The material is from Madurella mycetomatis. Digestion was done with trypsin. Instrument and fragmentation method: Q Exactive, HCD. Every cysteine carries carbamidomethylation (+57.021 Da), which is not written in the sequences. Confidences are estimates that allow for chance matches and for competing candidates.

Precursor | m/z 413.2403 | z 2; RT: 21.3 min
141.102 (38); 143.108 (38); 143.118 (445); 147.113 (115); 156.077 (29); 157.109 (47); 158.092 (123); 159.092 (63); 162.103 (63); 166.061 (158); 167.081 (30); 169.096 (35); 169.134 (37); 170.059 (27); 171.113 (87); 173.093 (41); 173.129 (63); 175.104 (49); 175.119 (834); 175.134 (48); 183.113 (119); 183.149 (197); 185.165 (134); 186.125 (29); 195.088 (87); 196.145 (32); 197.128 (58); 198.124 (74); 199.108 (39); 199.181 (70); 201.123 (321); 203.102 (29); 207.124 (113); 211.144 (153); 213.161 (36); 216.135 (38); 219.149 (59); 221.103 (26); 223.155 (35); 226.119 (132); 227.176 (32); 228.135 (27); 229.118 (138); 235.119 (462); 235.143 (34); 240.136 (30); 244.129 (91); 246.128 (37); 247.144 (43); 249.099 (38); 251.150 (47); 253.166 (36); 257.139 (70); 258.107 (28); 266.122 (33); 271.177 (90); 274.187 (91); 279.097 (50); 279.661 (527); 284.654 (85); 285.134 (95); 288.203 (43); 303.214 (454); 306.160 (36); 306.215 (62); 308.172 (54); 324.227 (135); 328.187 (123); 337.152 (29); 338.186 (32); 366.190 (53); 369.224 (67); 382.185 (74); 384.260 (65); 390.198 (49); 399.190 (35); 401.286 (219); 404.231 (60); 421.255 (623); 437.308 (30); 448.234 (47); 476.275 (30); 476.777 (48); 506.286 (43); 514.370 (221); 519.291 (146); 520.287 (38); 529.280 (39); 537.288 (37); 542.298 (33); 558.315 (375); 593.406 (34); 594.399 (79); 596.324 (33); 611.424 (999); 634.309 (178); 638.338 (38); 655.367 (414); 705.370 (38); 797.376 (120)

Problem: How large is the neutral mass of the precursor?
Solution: Neutral mass: 824.466 Da; formula: (m/z − 1.00728) × 2.

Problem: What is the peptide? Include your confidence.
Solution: AVPHFVR
Probability: 0.95

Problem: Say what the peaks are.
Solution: 175.119: y1; 274.187: y2; 421.255: y3; 558.315: y4; 279.661: y4++; 655.367: y5; 328.187: y5++; 171.113: b2; 157.109: y1-H2O; 158.092: y1-NH3; 638.338: y5-NH3; 143.118: a2; 404.231: precursor-H2O++; 382.185: PHF internal

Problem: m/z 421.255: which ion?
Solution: m/z 421.255 is y3: the last 3 residues (FVR), charge 1+.